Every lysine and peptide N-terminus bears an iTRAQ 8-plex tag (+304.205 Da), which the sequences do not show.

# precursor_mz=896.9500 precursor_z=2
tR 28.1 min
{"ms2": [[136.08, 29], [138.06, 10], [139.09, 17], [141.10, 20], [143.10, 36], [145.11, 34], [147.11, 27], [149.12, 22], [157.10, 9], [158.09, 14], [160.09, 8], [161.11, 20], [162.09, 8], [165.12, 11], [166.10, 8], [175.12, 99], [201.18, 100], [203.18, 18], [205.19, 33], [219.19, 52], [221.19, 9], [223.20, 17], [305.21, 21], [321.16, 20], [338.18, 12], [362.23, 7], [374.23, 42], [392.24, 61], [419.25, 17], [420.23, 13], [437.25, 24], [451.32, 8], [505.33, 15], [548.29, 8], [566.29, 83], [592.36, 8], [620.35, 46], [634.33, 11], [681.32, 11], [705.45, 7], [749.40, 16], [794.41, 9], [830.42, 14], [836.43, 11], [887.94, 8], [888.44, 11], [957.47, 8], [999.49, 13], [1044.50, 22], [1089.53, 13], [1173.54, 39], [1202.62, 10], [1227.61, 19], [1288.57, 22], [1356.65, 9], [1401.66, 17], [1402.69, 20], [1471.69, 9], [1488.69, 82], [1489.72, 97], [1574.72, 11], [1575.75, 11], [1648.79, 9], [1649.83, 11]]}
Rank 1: SIDESYIDEVYR, probability 99%
Mods: only the fixed ones; Mass error: +1.2 ppm; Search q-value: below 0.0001; Protein match: Calcium channel, voltage-dependent, alpha 2/delta subunit 2b (A0A3Q1ECL1); Residues: 570-581; Taxon: Acanthochromis polyacanthus; Neutral mass: 1791.885 Da; Order not shown by the fragments: none
Marked peaks: 175.12 = y1 | 338.18 = y2 | 437.25 = y3 | 566.29 = y4 | 681.32 = y5 | 794.41 = y6 | 957.47 = y7 | 1044.50 = y8 | 1173.54 = y9 | 1288.57 = y10 | 1401.66 = y11 | 392.24 = b1 | 505.33 = b2 | 620.35 = b3 | 749.40 = b4 | 836.43 = b5 | 999.49 = b6 | 1227.61 = b8 | 1356.65 = b9 | 158.09 = y1-NH3 | 321.16 = y2-NH3 | 548.29 = y4-H2O | 592.36 = a3 | 887.94 = precursor-H2O 2+ | 888.44 = precursor-NH3 2+ | 136.08 = imm Y | 305.21 = whole tag

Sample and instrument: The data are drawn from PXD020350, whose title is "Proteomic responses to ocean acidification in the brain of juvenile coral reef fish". The sample comes from Acanthochromis polyacanthus. Sample details: material: whole brain; time: juvenile, 5 weeks old; extract: protein, tryptic peptides, SCX fractionated; mixed channels: control and elevated CO2 (short-term, long-term, inter-generational) for sensitive and tolerant parental phenotypes. Proteolysis: trypsin. Mass spectrometer used: Q Exactive HF.